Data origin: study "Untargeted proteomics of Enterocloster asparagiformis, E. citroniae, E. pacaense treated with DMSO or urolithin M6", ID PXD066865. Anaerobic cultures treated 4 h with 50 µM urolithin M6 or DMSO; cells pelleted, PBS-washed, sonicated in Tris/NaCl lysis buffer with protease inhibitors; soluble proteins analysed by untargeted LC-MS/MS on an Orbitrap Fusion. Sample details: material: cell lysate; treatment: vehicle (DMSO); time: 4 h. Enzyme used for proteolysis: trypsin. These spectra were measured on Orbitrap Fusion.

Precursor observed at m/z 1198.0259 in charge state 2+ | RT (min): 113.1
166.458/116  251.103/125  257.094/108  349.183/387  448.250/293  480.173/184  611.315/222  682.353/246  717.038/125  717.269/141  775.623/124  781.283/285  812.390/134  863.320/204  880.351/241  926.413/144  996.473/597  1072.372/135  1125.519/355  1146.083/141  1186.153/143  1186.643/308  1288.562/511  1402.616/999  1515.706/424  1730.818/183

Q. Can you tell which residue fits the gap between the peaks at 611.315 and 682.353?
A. Taking the difference yields 71.038, in agreement with alanine (A), residue mass 71.037.

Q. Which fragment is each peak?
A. 1402.616 y12 | 996.473 y9 | 1515.706 y13 | 349.183 y3 | 1125.519 y10 | 448.250 y4 | 781.283 b6 | 682.353 y6 | 880.351 b7 | 611.315 y5 | 863.320 b7-NH3 | 480.173 b4 | 251.103 b2

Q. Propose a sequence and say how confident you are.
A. YSNDWDVINYEGQEAYVSSR
Estimated confidence: 0.99
Not ruled out: -

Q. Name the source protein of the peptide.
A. SH3 domain-containing protein (WMQ36_08485, A0ABV1D3P0, Enterocloster hominis), residues 290 to 309.

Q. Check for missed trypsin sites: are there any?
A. No, none.

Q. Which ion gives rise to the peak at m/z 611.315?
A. The annotation at m/z 611.315 is y5, which stands for the last 5 residues (YVSSR), charge 1+.